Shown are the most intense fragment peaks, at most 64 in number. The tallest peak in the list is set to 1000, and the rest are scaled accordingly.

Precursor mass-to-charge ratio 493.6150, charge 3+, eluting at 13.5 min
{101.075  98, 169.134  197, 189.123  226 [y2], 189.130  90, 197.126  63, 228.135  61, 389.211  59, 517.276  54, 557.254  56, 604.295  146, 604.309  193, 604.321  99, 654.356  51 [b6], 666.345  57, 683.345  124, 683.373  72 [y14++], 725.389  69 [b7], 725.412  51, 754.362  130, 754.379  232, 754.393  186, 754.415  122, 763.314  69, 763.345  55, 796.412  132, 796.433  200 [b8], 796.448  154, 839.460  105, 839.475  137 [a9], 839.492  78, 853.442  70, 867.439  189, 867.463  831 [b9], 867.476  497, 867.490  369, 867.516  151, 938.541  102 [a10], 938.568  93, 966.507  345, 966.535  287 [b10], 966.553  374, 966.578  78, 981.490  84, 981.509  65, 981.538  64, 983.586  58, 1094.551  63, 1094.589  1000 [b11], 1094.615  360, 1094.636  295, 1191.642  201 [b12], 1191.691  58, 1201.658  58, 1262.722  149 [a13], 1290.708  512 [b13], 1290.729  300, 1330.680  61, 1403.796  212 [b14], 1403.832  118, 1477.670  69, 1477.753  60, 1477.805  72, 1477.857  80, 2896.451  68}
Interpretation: LPARSEAAAVQPVIG (99%)
Mods: none; Formula: C65H111N19O20; Theoretical neutral mass: 1477.8253 Da; Precursor mass error: -1.4 ppm; Share of listed intensity explained: 38%; Organism: Homo sapiens; Measured neutral mass: 1477.823 Da; Order taken from the database: P2-E6

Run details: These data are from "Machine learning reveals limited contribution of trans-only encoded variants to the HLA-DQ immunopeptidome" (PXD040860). The analysed material came from Homo sapiens. Experimental condition: run type: fraction series; strain: IHW09090; material: HLA-homozygous B lymphoblastoid cells; medium: RPMI with 15% fetal bovine serum and sodium pyruvate; extract: HLA-DQ-bound peptides (SPVL3 antibody affinity eluate); fraction: RP-HPLC fraction 19. Prep note: protease digestion skipped. Spectra were acquired on TripleTOF 5600.